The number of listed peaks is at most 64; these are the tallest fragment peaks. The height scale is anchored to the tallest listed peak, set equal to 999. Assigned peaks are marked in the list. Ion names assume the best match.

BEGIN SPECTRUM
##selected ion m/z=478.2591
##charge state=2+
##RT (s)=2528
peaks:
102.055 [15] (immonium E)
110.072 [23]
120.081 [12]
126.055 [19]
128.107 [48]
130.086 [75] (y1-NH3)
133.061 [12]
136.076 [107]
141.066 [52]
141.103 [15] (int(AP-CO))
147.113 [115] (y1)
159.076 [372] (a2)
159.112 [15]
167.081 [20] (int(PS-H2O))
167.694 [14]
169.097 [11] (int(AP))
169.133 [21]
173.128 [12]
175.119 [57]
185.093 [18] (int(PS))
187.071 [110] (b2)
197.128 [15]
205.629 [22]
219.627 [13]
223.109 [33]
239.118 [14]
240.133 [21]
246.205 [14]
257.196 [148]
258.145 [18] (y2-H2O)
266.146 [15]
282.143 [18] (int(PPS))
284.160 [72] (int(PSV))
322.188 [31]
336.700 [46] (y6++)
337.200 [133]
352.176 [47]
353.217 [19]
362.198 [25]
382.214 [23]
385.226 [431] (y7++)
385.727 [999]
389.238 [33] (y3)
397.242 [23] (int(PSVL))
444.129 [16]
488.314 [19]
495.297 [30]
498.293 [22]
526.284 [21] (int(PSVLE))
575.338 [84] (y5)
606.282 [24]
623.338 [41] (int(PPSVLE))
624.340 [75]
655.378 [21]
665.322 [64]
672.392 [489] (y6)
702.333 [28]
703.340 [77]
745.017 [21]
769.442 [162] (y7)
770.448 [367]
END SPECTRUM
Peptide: DAPPSVLEK (firm, 99%)
Modified residues: none
Precursor mass error: +1.5 ppm
Cleavages seen: 5 of 8
Order not shown by the fragments: D1-A2, S5-V6, L7-E8

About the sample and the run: organism=Drosophila melanogaster. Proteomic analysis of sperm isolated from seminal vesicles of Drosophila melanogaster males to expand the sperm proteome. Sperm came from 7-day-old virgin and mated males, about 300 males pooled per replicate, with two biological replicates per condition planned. Recorded for this sample: strain: w1118; material: sperm from seminal vesicles; time: 7 days old; medium: cornmeal medium. Protein cleavage by trypsin. The instrument was Q Exactive.